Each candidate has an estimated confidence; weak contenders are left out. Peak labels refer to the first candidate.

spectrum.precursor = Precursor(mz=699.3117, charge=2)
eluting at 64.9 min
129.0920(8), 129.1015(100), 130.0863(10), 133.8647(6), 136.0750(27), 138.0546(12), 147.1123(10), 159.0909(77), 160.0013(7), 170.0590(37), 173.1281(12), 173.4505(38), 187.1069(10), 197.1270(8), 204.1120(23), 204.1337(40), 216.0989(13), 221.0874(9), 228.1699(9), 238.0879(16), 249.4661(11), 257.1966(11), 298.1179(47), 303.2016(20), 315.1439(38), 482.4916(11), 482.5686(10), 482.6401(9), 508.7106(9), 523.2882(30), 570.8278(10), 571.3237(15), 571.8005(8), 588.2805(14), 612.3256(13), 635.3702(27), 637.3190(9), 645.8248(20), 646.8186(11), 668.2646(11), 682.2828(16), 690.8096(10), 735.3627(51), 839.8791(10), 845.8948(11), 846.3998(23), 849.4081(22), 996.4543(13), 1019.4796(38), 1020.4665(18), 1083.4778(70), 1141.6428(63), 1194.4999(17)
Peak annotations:
136.0750	imm. Y
159.0909	imm. W
187.1069	y2-NH3
204.1337	y2
216.0989	int(QS)
228.1699	int(VK)
298.1179	b2-NH3
303.2016	y3
315.1439	b2
523.2882	y5
735.3627	y7
849.4081	y8
996.4543	y9
1019.4796	y10-CH4SO
1083.4778	y10
1194.4999	b10
Leading candidate: WQSM[Oxidation]NPDGYVKG - 99%
Modified residues: oxidation on M4 | Chemical formula: C61H88N16O20S | Bonds covered: 7 of 11 | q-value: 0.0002 | Protein match: UDP-glucose 4-epimerase (galE, C0D9F1) | Location: 329-340 | Species: [Clostridium] asparagiforme

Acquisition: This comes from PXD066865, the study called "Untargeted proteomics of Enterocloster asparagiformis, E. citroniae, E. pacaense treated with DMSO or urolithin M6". Recorded for this sample: material: cell lysate; treatment: vehicle (DMSO); time: 4 h. Digestion of the proteins employed trypsin. Recorded on Orbitrap Fusion.